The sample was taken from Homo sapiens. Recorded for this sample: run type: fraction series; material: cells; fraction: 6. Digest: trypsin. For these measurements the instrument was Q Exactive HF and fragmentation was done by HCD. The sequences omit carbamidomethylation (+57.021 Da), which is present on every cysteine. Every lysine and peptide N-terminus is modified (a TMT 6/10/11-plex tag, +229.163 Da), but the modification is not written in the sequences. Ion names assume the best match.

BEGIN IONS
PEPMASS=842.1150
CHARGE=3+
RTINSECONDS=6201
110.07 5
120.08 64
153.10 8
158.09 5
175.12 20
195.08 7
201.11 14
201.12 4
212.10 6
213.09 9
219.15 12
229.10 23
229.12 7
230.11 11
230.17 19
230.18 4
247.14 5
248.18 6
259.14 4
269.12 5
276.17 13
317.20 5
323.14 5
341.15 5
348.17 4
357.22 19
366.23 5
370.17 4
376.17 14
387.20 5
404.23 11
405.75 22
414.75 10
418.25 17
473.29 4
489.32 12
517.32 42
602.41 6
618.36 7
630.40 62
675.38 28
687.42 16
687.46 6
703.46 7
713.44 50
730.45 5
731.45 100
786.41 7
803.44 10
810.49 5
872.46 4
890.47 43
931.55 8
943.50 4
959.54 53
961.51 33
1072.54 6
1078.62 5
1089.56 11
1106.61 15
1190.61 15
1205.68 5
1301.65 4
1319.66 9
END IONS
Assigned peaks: 175.12: y1+ +R | 276.17: y2+ +T | 404.23: y3+ +Q | 618.36: y5+ +TL | 675.38: y6+ +G | 803.44: y7+ +Q | 890.47: y8+ +S | 961.51: y9+ +A | 1089.56: y10+ +Q | 1190.61: y11+ +T | 1319.66: y12+ +E | 317.20: b1+ +S | 418.25: b2+ +T | 517.32: b3+ +V | 630.40: b4+ +L | 731.45: b5+ +T | 959.54: b7+ +PM | 1106.61: b8+ +F | 1205.68: b9+ +V | 158.09: y1-NH3+ | 259.14: y2-NH3+ | 387.20: y3-NH3+ | 786.41: y7-NH3+ | 872.46: y8-H2O+ | 943.50: y9-H2O+ | 1072.54: y10-NH3+ | 1301.65: y12-H2O+ | 713.44: b5-H2O+ | 810.49: b6-H2O+ | 489.32: a3+ | 602.41: a4+ | 703.46: a5+ | 931.55: a7+ | 1078.62: a8+ | 201.11: int(PM-CO) | 201.12: int(TV) | 212.10: int(TQ-H2O) | 219.15: int(FV-CO) | 229.10: int(PM) | 229.12: int(VE) | 230.11: int(TQ) | 247.14: int(FV) | 376.17: int(PMF) | 120.08: immonium F | 230.17: whole tag
Peptide matches:
* STVLTPMFVETQASQGTLQTR | confident
Modified residues: only the fixed ones
Calculated monoisotopic mass: 2523.3206 Da
Mass error: +1.0 ppm
Share of listed intensity explained: 84%
Bond coverage: 18 of 20
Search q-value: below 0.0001
Source protein: DNA-dependent protein kinase catalytic subunit (PRKDC, P78527)
Taxon: Homo sapiens
Residues whose order the peaks leave open: P6-M7, T17-L18